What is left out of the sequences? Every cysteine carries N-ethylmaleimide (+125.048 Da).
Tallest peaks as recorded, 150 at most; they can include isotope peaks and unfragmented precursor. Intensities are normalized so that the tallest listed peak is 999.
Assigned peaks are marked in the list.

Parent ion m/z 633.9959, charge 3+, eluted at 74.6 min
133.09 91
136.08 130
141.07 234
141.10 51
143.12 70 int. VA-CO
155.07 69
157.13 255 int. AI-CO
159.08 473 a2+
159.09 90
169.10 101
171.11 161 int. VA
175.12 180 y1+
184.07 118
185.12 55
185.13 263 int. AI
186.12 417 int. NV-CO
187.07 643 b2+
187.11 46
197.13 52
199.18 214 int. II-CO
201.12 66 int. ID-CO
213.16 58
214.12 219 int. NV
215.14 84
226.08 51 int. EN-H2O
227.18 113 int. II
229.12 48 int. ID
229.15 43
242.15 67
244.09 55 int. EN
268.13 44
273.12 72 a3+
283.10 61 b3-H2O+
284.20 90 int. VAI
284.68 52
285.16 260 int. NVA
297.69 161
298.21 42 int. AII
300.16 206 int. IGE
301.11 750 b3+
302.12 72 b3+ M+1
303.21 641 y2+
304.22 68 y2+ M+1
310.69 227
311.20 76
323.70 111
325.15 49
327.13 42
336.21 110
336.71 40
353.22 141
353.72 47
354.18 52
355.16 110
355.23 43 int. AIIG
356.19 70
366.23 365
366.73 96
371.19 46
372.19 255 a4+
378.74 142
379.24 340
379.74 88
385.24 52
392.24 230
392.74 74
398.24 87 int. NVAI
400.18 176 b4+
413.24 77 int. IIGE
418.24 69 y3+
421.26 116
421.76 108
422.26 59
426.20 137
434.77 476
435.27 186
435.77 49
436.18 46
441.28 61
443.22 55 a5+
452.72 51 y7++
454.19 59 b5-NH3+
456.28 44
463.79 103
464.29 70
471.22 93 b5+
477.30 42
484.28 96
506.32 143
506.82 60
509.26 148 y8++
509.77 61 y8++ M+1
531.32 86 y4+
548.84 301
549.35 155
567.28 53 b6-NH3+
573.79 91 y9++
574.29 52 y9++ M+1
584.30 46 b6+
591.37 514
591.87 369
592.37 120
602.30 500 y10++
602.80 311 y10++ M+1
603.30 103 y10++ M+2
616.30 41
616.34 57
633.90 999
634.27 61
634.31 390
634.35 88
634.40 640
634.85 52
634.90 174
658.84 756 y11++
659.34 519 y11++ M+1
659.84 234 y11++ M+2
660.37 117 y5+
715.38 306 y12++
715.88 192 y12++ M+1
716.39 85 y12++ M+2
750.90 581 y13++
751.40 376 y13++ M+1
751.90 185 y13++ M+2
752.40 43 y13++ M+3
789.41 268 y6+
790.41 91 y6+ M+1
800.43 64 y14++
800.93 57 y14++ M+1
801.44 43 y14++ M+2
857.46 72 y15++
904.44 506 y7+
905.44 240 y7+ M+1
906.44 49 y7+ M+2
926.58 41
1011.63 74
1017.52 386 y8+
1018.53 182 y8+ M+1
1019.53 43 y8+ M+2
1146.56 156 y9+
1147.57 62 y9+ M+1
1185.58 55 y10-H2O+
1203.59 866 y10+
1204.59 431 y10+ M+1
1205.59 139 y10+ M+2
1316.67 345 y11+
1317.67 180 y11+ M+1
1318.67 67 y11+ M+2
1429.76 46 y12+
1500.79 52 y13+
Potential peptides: {"GENVAIIGEIDEELDKR": 0.99}
Modified residues: none | Precursor error: +3.9 ppm | Intensity explained: 61% | Cleavages seen: 15 of 16 | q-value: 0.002 | Protein: U6 snRNA-associated Sm-like protein LSm8 (lsm-8, Q95XD4) | Location: 64-80 | Taxon: Caenorhabditis elegans | Neutral mass: 1898.966 Da

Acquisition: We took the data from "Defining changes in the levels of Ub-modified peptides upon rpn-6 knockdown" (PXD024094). organism=Caenorhabditis elegans. Sample conditions: material: whole worms; genotype: wild type; time: day 5 of adulthood; extract: diGly (K-ε-GG) peptide enrichment; treatment: rpn-6 RNAi. Cleaved with trypsin. MS/MS on Q Exactive HF, fragmentation by HCD.